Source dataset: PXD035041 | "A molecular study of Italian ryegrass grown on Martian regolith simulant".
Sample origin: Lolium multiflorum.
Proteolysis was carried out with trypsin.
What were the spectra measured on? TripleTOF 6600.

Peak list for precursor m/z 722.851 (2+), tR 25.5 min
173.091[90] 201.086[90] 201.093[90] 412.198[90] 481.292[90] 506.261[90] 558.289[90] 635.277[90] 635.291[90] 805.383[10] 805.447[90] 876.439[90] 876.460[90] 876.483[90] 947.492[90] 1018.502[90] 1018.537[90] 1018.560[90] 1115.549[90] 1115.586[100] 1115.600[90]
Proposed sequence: AEEPAAAAVEETTR (99%)
Formula: C59H97N17O25
Calculated monoisotopic mass: 1443.6842 Da
Explained intensity: 46%
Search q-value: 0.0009
From protein: Salt stress root protein RS1 (QYE76_051595, A0AAD8SS65)
Location: 137-150
Measured neutral mass: 1443.687 Da
Order taken from the database: A1-E2, A8-V9, E11-R14
Fragment annotation: 173.091 (a2), 201.086 (b2), 506.261 (y4), 558.289 (y11++), 635.291 (y5), 805.383 (y7), 876.439 (y8), 947.492 (y9), 1018.502 (y10), 1115.586 (y11)